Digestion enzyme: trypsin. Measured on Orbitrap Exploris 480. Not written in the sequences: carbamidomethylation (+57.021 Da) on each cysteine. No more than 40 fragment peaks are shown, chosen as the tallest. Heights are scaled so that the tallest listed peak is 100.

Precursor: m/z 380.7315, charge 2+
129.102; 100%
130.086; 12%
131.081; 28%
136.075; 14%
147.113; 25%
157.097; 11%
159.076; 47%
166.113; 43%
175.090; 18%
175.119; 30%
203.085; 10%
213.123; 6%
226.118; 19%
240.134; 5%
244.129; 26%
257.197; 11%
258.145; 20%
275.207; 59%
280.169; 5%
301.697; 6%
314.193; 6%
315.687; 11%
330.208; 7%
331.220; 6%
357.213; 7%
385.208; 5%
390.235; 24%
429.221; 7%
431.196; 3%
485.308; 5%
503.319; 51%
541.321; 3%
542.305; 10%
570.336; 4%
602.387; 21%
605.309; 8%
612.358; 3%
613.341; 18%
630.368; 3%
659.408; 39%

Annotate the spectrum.
m/z 147.113: y1+ +K
m/z 275.207: y2+ +K
m/z 390.235: y3+ +D
m/z 503.319: y4+ +L
m/z 602.387: y5+ +V
m/z 301.697: y5++
m/z 659.408: y6+ +G
m/z 330.208: y6++
m/z 159.076: b2+ +TG
m/z 258.145: b3+ +V
m/z 129.102: y1-H2O+
m/z 130.086: y1-NH3+
m/z 257.197: y2-H2O+
m/z 485.308: y4-H2O+
m/z 240.134: b3-H2O+
m/z 131.081: a2+
m/z 157.097: int(GV)
m/z 244.129: int(DK)
m/z 357.213: int(LDK)
m/z 385.208: int(GVLD)

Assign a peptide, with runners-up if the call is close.
1) TGVLDKK: almost certain, 99%

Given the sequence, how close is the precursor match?
Theoretical m/z = 380.7318, thus error = -0.8 ppm.

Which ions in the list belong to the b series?
b2 and b3.